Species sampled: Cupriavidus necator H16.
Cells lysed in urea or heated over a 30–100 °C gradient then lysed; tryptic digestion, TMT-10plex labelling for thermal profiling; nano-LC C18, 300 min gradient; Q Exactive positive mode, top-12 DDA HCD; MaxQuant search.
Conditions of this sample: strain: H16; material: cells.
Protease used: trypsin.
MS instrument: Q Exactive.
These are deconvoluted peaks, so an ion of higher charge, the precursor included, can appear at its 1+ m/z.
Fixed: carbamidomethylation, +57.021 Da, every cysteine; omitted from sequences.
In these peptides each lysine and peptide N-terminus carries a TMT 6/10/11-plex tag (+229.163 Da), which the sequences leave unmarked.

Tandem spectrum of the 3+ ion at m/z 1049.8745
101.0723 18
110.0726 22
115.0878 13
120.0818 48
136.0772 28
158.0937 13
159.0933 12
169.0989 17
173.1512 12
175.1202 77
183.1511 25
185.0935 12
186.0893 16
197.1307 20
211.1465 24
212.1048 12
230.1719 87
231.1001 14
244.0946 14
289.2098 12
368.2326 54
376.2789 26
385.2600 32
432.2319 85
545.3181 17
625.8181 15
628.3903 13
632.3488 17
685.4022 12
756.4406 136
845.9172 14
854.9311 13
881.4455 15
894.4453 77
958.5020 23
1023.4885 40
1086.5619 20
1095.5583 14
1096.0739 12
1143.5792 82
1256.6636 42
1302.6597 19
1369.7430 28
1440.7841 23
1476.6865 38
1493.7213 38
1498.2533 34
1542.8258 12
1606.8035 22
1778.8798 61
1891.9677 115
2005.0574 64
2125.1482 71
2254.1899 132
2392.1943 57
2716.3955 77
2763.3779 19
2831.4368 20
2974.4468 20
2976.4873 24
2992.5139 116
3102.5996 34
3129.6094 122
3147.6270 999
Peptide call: SDLSFDEARNEITALLGQSDAGTAAPLR [99%]
Mods: only the fixed ones
Chemical formula: C131[13C]4H220N37[15N]O48
Calculated mass: 3146.6047 Da
Bonds covered: 19 of 27
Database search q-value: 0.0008
Precursor neutral mass: 3146.602 Da
Explained peaks: y_1 175.1202; y_3 385.2600; y_7 685.4022; y_8 756.4406; y_10 958.5020; y_11 1086.5619; y_12 1143.5792; y_13 1256.6636; y_14 1369.7430; y_15 1440.7841; y_21 2125.1482; y_22 2254.1899; y_26 2716.3955; y_27 2831.4368; b_2 432.2319; b_3 545.3181; b_4 632.3488; b_6 894.4453; b_7 1023.4885; b_9^2+ 625.8181; b_11 1493.7213; b_12 1606.8035; b_14 1778.8798; b_15 1891.9677; b_16 2005.0574; b_20 2392.1943; b_25 2763.3779; y_1-NH3 158.0937; y_3-NH3 368.2326; b_11-NH3 1476.6865; b_13-NH3^2+ 845.9172; a_1 289.2098; precursor 3147.6270; AP internal 169.0989; PL-CO internal 183.1511; GQ internal 186.0893; PL internal 211.1465; NE internal 244.0946; Q immonium 101.0723; F immonium 120.0818; intact tag 230.1719